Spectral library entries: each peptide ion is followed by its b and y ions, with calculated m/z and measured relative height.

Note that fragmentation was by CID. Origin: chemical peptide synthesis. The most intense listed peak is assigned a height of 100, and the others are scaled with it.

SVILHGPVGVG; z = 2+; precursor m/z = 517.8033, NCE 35
BEGIN PEAKS
  175.108 (1) [y2]
  187.108 (3) [b2]
  232.129 (6) [y3]
  300.192 (3) [b3]
  413.276 (2) [b4]
  424.753 (16) [y9++]
  428.250 (1) [y5]
  430.753 (9) [b9++]
  474.287 (2) [y10++]
  480.287 (100) [b10++]
  485.272 (3) [y6]
  550.335 (2) [b5]
  607.356 (1) [b6]
  622.331 (3) [y7]
  735.415 (5) [y8]
  803.477 (28) [b8]
  848.499 (11) [y9]
  860.499 (11) [b9]
END PEAKS

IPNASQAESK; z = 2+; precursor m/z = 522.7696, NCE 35
BEGIN PEAKS
  211.144 (2) [b2]
  234.145 (6) [y2]
  325.187 (1) [b3]
  396.224 (2) [b4]
  417.701 (2) [y8++]
  434.225 (1) [y4]
  466.228 (100) [y9++]
  562.283 (1) [y5]
  649.315 (7) [y6]
  720.352 (4) [y7]
  811.394 (6) [b8]
  834.395 (11) [y8]
  931.448 (6) [y9]
END PEAKS

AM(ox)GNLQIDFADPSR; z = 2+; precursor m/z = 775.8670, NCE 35
BEGIN PEAKS
  262.151 (2) [y2]
  276.101 (1) [b3]
  359.204 (100) [y3]
  390.144 (7) [b4]
  404.185 (2) [y7++]
  460.727 (2) [y8++]
  474.231 (42) [y4]
  503.228 (15) [b5]
  545.268 (26) [y5]
  581.299 (2) [y10++]
  631.287 (15) [b6]
  638.320 (1) [y11++]
  666.831 (5) [y12++]
  692.336 (40) [y6]
  740.348 (9) [y13++]
  744.371 (47) [b7]
  807.363 (99) [y7]
  859.398 (23) [b8]
  920.447 (75) [y8]
  1006.466 (10) [b9]
  1048.506 (61) [y9]
  1077.503 (21) [b10]
  1161.590 (20) [y10]
  1192.530 (75) [b11]
  1275.633 (4) [y11]
  1289.583 (1) [b12]
  1332.654 (30) [y12]
  1376.615 (2) [b13]
END PEAKS

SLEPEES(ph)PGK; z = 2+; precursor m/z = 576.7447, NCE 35
BEGIN PEAKS
  201.123 (24) [b2]
  301.187 (3) [y3]
  330.166 (29) [b3]
  363.639 (1) [y6++]
  412.165 (4) [y7++]
  427.219 (1) [b4]
  468.185 (18) [y4]
  476.687 (13) [y8++]
  533.229 (2) [y9++]
  556.261 (2) [b5]
  597.228 (2) [y5]
  685.304 (3) [b6]
  726.271 (3) [y6]
  823.323 (100) [y7]
  952.366 (15) [y8]
END PEAKS

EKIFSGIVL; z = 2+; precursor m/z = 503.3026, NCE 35
BEGIN PEAKS
  231.170 (100) [y2]
  258.145 (8) [b2]
  344.254 (6) [y3]
  371.229 (8) [b3]
  388.221 (8) [b7++]
  401.276 (16) [y4]
  437.755 (78) [b8++]
  488.308 (49) [y5]
  518.297 (20) [b4]
  605.329 (10) [b5]
  635.376 (25) [y6]
  662.351 (2) [b6]
  748.460 (37) [y7]
  775.435 (78) [b7]
  874.503 (90) [b8]
END PEAKS

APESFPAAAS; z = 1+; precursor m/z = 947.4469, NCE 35
BEGIN PEAKS
  385.172 (7) [b4]
  416.214 (50) [y5]
  532.240 (18) [b5]
  563.282 (10) [y6]
  629.293 (4) [b6]
  650.314 (5) [y7]
  700.330 (15) [b7]
  771.367 (53) [b8]
  779.357 (1) [y8]
  842.404 (100) [b9]
  876.410 (5) [y9]
END PEAKS

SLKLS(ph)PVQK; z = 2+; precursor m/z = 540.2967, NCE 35
BEGIN PEAKS
  201.123 (5) [b2]
  275.171 (13) [y2]
  305.154 (2) [b5++]
  329.218 (8) [b3]
  353.680 (3) [b6++]
  374.240 (2) [y3]
  376.191 (3) [y6++]
  403.215 (2) [b7++]
  440.239 (100) [y7++]
  442.302 (42) [b4]
  467.244 (4) [b8++]
  471.293 (84) [y4]
  496.781 (13) [y8++]
  609.301 (9) [b5]
  638.291 (32) [y5]
  706.354 (2) [b6]
  751.375 (39) [y6]
  805.422 (9) [b7]
  879.470 (26) [y7]
  933.481 (11) [b8]
END PEAKS

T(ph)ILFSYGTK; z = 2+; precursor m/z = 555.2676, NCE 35
BEGIN PEAKS
  248.160 (6) [y2]
  295.105 (17) [b2]
  305.182 (13) [y3]
  351.676 (3) [y6++]
  408.189 (67) [b3]
  468.245 (24) [y4]
  555.258 (2) [b4]
  642.290 (5) [b5]
  702.346 (100) [y6]
  805.353 (4) [b6]
  815.430 (93) [y7]
  928.514 (9) [y8]
  963.422 (8) [b8]
END PEAKS

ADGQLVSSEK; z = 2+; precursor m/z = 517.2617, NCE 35
BEGIN PEAKS
  187.071 (3) [b2]
  244.093 (4) [b3]
  275.148 (3) [y5++]
  276.155 (4) [y2]
  331.690 (14) [y6++]
  363.187 (17) [y3]
  372.151 (7) [b4]
  395.719 (4) [y7++]
  424.230 (9) [y8++]
  450.219 (100) [y4]
  481.743 (24) [y9++]
  485.235 (30) [b5]
  549.288 (57) [y5]
  584.304 (19) [b6]
  662.372 (51) [y6]
  671.336 (6) [b7]
  758.368 (7) [b8]
  790.430 (13) [y7]
  847.452 (13) [y8]
  887.411 (7) [b9]
  962.479 (4) [y9]
END PEAKS

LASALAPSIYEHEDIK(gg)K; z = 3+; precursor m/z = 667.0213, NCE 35
BEGIN PEAKS
  272.160 (3) [b3]
  343.198 (4) [b4]
  389.251 (1) [y2]
  456.282 (8) [b5]
  502.335 (2) [y3]
  527.319 (8) [b6]
  588.288 (2) [y8++]
  617.362 (2) [y4]
  624.372 (1) [b7]
  644.830 (3) [y9++]
  688.346 (1) [y10++]
  736.873 (59) [y11++]
  746.404 (1) [y5]
  749.365 (1) [b14++]
  772.391 (100) [y12++]
  805.907 (3) [b15++]
  828.933 (39) [y13++]
  864.452 (21) [y14++]
  907.968 (87) [y15++]
  926.976 (2) [b16++]
  943.486 (9) [y16++]
END PEAKS

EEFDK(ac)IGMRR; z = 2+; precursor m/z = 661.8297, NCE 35
BEGIN PEAKS
  401.739 (100) [y6++]
  459.253 (9) [y7++]
  519.282 (4) [y4]
  521.188 (1) [b4]
  532.787 (37) [y8++]
  597.308 (18) [y9++]
  632.366 (3) [y5]
  691.293 (2) [b5]
  802.472 (2) [y6]
  804.377 (1) [b6]
  1148.541 (8) [b9]
END PEAKS

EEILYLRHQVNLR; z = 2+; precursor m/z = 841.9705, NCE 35
BEGIN PEAKS
  259.092 (4) [b2]
  288.203 (1) [y2]
  372.177 (6) [b3]
  402.246 (4) [y3]
  461.770 (1) [y7++]
  485.261 (4) [b4]
  501.314 (6) [y4]
  518.312 (3) [y8++]
  591.817 (8) [b9++]
  599.844 (3) [y9++]
  629.373 (12) [y5]
  641.351 (4) [b10++]
  648.324 (8) [b5]
  656.386 (4) [y10++]
  698.373 (12) [b11++]
  712.928 (100) [y11++]
  754.915 (5) [b12++]
  761.408 (3) [b6]
  766.432 (47) [y6]
  777.449 (42) [y12++]
  917.509 (14) [b7]
  1054.568 (4) [b8]
  1182.627 (14) [b9]
  1281.695 (4) [b10]
  1395.738 (3) [b11]
  1508.822 (12) [b12]
END PEAKS